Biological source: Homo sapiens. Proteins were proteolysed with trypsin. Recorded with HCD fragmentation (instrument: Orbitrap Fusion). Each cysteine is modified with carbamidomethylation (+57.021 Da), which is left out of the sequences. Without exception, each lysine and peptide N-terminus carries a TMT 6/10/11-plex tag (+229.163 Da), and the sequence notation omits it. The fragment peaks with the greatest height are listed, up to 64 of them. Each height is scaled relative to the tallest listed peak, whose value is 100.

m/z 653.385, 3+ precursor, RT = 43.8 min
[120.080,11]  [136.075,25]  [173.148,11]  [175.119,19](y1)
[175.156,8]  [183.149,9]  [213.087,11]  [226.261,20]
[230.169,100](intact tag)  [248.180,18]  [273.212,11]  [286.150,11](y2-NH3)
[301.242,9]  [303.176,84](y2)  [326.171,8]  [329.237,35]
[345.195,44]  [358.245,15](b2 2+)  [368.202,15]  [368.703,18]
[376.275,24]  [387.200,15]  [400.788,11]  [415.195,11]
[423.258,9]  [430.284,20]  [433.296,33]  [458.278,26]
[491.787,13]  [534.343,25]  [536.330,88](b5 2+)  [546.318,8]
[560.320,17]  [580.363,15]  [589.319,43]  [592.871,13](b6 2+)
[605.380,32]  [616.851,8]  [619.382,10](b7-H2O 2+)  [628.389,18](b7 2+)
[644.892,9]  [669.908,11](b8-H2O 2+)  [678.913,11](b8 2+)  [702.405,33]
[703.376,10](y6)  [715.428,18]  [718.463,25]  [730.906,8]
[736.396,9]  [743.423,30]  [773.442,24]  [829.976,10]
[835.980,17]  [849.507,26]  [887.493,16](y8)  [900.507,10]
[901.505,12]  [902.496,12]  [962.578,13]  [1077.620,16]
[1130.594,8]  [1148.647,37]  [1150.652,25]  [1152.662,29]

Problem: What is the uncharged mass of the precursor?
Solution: With 1.00728 as the proton mass, (m/z − 1.00728) × 3 = 1957.133 Da.

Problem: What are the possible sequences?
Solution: KQLQDIATLADQR
Confidence in the match: 99%

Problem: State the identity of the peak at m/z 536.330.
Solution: Ion b5 2+ is the peak at m/z 536.330: the first 5 residues (KQLQD), charge 2+.